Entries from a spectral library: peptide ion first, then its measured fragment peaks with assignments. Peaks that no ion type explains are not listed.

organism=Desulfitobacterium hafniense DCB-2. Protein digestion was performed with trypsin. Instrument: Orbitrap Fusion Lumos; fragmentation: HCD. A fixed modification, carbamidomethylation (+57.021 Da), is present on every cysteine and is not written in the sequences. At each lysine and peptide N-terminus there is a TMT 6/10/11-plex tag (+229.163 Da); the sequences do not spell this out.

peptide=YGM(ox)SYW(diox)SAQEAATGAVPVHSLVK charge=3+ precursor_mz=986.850
110.072 : 3911 "imm. H",
136.077 : 1144 "imm. Y",
159.077 : 930 "int SA",
200.104 : 807 "int AQ",
225.099 : 1753 "int HS",
230.115 : 1639 "int ATG",
230.172 : 2849 "whole tag",
237.136 : 687 "int VH",
258.110 : 2102 "int QE",
329.148 : 1382 "int AQE",
334.189 : 1323 "int PVH",
338.184 : 714 "int HSL",
365.241 : 1609 "a1",
376.278 : 4932 "y1",
393.236 : 1255 "b1",
397.761 : 1624 "y5-H2O++",
406.766 : 1979 "y5++",
421.222 : 1311 "int PVHS",
475.348 : 4441 "y2",
504.828 : 981 "y7++",
533.295 : 828 "b3-CH4SO",
534.307 : 820 "int PVHSL",
588.432 : 4004 "y3",
597.294 : 1279 "b3",
620.329 : 854 "b4-CH4SO",
633.376 : 1294 "int PVHSLV",
675.465 : 8423 "y4",
684.327 : 1967 "b4",
783.392 : 1378 "b5-CH4SO",
812.524 : 4797 "y5",
847.391 : 3496 "b5",
911.593 : 1063 "y6",
990.636 : 673 "y7-H2O",
1001.463 : 1823 "b6-CH4SO",
1008.646 : 10000 "y7",
1065.461 : 3264 "b6",
1088.495 : 2147 "b7-CH4SO",
1152.494 : 2659 "b7",
1159.533 : 2095 "b8-CH4SO",
1195.539 : 726 "a8",
1223.531 : 4211 "b8",
1235.775 : 974 "y10",
1287.590 : 1655 "b9-CH4SO",
1351.589 : 1059 "b9",
1416.635 : 1433 "b10-CH4SO",
1487.670 : 698 "b11-CH4SO",
1488.676 : 802 "b11-CH4SO isotope"
How sure: fairly confident, 90%

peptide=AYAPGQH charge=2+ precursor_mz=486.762
101.072 : 501 "imm. Q",
110.072 : 6094 "imm. H",
136.077 : 222 "imm. Y",
155.083 : 332 "int PG",
156.078 : 9541 "y1",
230.172 : 1863 "whole tag",
266.127 : 414 "y2-H2O",
267.111 : 1471 "y2-NH3",
273.214 : 1223 "a1",
283.142 : 894 "int PGQ",
284.137 : 135 "y2",
301.210 : 3628 "b1",
324.133 : 460 "y3-NH3",
341.159 : 307 "y3",
354.180 : 118 "int APGQ",
420.202 : 187 "y4-H2O",
421.186 : 862 "y4-NH3",
436.279 : 1698 "a2",
438.213 : 1022 "y4",
464.274 : 7378 "b2",
477.757 : 104 "p-H2O++",
478.249 : 315 "p-NH3++",
507.317 : 2047 "a3",
509.251 : 121 "y5",
535.312 : 10000 "b3",
632.365 : 573 "b4",
661.392 : 541 "a5",
689.387 : 2996 "b5",
789.451 : 1443 "a6",
817.446 : 1033 "b6"
How sure: confident, 99%

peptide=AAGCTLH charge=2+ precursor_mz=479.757
110.072 : 4678 "imm. H",
133.044 : 273 "imm. C(cam)",
156.078 : 10000 "y1",
230.172 : 1165 "whole tag",
251.152 : 251 "y2-H2O",
269.163 : 524 "y2",
273.214 : 574 "a1",
289.098 : 104 "int AGC",
301.209 : 1265 "b1",
344.252 : 350 "a2",
372.247 : 1270 "b2",
429.269 : 1831 "b3",
561.306 : 2195 "a4",
589.301 : 4167 "b4",
662.354 : 2869 "a5",
672.338 : 1089 "b5-H2O",
690.349 : 3494 "b5",
775.438 : 958 "a6",
785.423 : 157 "b6-H2O",
803.433 : 561 "b6"
How sure: confident, 99%

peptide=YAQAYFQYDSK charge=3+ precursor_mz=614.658
101.071 : 509 "imm. Q",
120.081 : 6207 "imm. F",
136.076 : 7285 "imm. Y",
230.171 : 10000 "whole tag",
376.278 : 2782 "y1",
393.236 : 1434 "b1",
463.310 : 4883 "y2",
464.273 : 1841 "b2",
560.327 : 552 "y3-H2O",
564.334 : 891 "a3",
578.338 : 3622 "y3",
592.332 : 6061 "b3",
635.376 : 1417 "a4",
663.370 : 7385 "b4",
741.402 : 2540 "y4",
798.438 : 1049 "a5",
826.433 : 4037 "b5",
852.434 : 1237 "y5-NH3",
869.461 : 561 "y5",
973.507 : 831 "b6"
How sure: confident, 99%

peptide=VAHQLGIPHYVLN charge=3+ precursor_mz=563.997
101.072 : 1466 "imm. Q",
110.072 : 9629 "imm. H",
133.062 : 2089 "y1",
136.077 : 8467 "imm. Y",
207.125 : 5605 "int PH-CO",
229.120 : 530 "y2-NH3",
230.172 : 1266 "whole tag",
235.120 : 6040 "int PH",
235.146 : 755 "int YV-CO",
246.146 : 1146 "y2",
263.141 : 588 "int YV",
269.173 : 1376 "b3++",
301.246 : 542 "a1",
329.241 : 1823 "b1",
333.203 : 5977 "b4++",
389.745 : 1813 "b5++",
398.185 : 1613 "int PHY",
400.279 : 6172 "b2",
418.256 : 10000 "b6++",
466.285 : 1549 "b7-NH3++",
474.798 : 8062 "b7++",
497.253 : 983 "int PHYV",
509.343 : 1644 "a3",
523.325 : 1324 "b8++",
537.338 : 6885 "b3",
583.342 : 527 "b9-NH3++",
591.854 : 2219 "b9++",
592.356 : 2347 "b9++ isotope",
665.397 : 1228 "b4",
778.481 : 690 "b5",
835.503 : 2693 "b6",
920.591 : 1326 "a7",
948.587 : 4285 "b7"
How sure: confident, 99%